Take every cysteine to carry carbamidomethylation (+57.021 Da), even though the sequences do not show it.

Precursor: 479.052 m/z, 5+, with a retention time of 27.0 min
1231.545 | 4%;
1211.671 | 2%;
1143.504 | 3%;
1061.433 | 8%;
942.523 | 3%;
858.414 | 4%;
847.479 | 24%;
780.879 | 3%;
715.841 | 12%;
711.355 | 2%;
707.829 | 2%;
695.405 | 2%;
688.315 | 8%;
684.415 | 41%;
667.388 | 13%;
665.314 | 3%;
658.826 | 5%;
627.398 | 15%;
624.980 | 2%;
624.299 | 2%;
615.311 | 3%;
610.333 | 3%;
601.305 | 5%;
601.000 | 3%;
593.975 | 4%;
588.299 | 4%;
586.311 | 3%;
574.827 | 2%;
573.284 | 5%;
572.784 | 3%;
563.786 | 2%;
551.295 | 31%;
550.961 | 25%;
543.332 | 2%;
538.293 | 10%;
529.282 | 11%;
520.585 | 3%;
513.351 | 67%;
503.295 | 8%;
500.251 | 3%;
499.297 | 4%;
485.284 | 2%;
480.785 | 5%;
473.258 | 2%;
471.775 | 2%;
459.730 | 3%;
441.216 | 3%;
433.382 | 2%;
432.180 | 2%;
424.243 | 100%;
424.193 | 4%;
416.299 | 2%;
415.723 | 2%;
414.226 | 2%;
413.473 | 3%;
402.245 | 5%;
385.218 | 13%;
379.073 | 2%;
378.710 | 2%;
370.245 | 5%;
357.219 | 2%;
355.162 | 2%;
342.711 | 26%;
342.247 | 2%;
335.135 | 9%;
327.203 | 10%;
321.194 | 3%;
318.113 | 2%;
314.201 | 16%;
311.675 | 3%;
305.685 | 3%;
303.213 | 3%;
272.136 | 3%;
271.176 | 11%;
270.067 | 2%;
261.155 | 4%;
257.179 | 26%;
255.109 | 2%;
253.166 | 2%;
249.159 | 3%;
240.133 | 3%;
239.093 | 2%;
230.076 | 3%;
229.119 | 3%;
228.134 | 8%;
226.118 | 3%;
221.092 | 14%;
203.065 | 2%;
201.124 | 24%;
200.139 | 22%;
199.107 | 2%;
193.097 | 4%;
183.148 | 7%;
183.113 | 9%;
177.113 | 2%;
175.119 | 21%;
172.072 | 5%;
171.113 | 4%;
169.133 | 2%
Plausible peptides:
1. AKAVSEKEVDSGNDIYGNPIKR picked at isotope +1 (high)
Calculated monoisotopic mass: 2389.2238 Da; Bond coverage: 15 of 21; Protein: Metalloproteinase inhibitor 2 (TIMP2, P16035); Location: 47-68; Taxon: Homo sapiens; Measured neutral mass: 2390.224 Da (M+1 peak)
Explained peaks: 424.243: y7^2, 513.351: y4, 684.415: y6, 257.179: y4^2, 342.711: y6^2, 847.479: y7, 201.124: int(EV-CO), 200.139: b2, 175.119: y1, 314.201: y5^2, 627.398: y5, 221.092: int(YG), 667.388: y6-NH3, 715.841: b14^2, 271.176: b3, 529.282: b10^2, 538.293: y9^2, 335.135: int(YGN), 183.113: b2-NH3, 370.245: b4, 172.072: int(GN), 480.785: y8^2, 601.305: b12^2, 193.097: int(YG-CO), 171.113: int(AV), 305.685: y5-NH3^2, 303.213: y2, 942.523: b9, 229.119: int(EV), 230.076: int(ND), 615.311: y11-NH3^2, 563.786: b11-H2O^2, 203.065: int(DS), 253.166: b3-H2O, 416.299: y3, 177.113: b4-NH3^2, 342.247: a4

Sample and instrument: The biological source of the sample is Homo sapiens. Recorded for this sample: strain: primary adipose-derived stem cells; medium: StemPro E8 serum- and albumin-free medium; time: 24 h preconditioning; method: nanoUPLC C18 reversed phase, Q Exactive Plus, positive mode, label-free. Cleavage enzyme: trypsin. Tandem mass spectra were obtained by HCD.